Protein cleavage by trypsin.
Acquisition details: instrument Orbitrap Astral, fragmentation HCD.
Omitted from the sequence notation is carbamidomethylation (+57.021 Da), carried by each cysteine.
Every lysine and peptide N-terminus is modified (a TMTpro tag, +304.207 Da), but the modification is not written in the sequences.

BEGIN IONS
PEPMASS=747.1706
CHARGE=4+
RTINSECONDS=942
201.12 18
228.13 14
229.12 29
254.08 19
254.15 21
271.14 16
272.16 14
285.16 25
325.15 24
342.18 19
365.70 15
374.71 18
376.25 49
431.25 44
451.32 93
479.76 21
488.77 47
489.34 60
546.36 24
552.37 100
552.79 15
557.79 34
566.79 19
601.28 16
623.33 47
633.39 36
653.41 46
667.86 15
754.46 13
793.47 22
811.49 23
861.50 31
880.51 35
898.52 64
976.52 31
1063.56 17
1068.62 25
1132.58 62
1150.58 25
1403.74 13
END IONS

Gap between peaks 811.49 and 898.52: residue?
The gap is 87.03, which matches serine (S), residue mass 87.03.

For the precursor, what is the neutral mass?
Take the m/z, subtract 1.00728, multiply what remains by 4, and you get 2984.653 Da.

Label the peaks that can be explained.
internal SL 201.12, internal NL 228.13, internal DL 229.12, internal SLA-H2O 254.15, internal VGN 271.14, internal SLA 272.16, internal GNL 285.16, internal GNLG 342.18, b1 376.25, y1 451.32, b2 489.34, b3 546.36, y2 552.37, b4 633.39, y3 653.41, y4 754.46, y5-H2O 793.47, y5 811.49, b6 861.50, y6-H2O 880.51, y6 898.52, b7 976.52, b8 1063.56, y8 1068.62, b9-H2O 1132.58, b9 1150.58, b12-H2O 1403.74

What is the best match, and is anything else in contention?
ALGSDLDSSLASLVGNLGISGTTTK 0.99

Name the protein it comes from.
Clathrin coat assembly protein AP180 (SNAP91, O60641), residues 752 to 776.